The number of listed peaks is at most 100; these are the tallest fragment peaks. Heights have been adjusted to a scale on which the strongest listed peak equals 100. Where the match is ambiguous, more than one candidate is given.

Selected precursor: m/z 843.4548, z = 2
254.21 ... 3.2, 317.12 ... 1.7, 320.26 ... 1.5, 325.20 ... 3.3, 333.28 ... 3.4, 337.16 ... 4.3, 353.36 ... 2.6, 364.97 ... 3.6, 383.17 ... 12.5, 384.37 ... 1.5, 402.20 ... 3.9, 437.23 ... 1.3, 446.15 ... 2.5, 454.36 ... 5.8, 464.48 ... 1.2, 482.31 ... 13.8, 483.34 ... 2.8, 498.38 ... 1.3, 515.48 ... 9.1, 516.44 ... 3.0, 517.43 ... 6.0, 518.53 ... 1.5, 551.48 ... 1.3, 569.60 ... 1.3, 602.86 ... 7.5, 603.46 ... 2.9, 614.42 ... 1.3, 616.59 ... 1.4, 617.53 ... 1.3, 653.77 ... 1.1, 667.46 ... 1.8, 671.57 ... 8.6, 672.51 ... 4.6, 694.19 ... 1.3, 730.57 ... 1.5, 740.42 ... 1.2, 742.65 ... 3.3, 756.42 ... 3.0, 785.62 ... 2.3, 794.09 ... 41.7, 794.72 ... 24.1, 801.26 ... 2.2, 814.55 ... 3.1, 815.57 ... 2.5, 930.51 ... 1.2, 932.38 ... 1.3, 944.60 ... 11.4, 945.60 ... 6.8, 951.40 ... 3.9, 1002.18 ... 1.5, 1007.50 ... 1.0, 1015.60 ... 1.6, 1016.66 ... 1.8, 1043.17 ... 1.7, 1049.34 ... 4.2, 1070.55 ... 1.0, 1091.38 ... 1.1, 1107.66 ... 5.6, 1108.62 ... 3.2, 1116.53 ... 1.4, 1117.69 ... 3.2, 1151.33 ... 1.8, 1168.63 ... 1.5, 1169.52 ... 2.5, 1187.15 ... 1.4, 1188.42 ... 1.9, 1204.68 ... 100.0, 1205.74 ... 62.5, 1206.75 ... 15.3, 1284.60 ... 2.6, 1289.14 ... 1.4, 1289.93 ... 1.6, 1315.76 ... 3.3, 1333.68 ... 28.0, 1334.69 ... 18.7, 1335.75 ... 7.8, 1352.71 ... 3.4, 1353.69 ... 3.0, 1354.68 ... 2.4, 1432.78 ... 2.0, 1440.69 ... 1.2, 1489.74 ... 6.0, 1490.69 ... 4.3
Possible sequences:
- VPGVEPYIC(+57.02)GVINLR 0.99
Modified residues: carbamidomethylation on C9 | Monoisotopic mass: 1684.8971 Da | Error: -1.2 ppm | Explained intensity: 69% | Protein's organism: Bacillus subtilis | Measured neutral mass: 1684.895 Da | Stretches of unproven order: I8-C9, G10-V11, N13-R15
Identified fragments: 254.21: b3, 325.20: a4, 353.36: b4, 402.20: y3, 454.36: a5, 482.31: b5, 483.34: b5+i, 515.48: y4, 516.44: y4+i, 602.86: y10^2, 671.57: y6, 672.51: y6+i, 742.65: b7, 794.09: y14^2, 814.55: y7-17, 944.60: y8, 945.60: y8+i, 1107.66: y9, 1108.62: y9+i, 1204.68: y10, 1205.74: y10+i, 1284.60: b12, 1315.76: y11-18, 1333.68: y11, 1334.69: y11+i, 1489.74: y13, 1490.69: y13+i

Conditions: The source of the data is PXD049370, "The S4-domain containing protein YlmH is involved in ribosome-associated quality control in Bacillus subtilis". The sample material stems from Bacillus subtilis subsp. subtilis str. 168. enzyme=trypsin. MS used: Q Exactive Plus. Fragment m/z values are accurate only to about 0.5.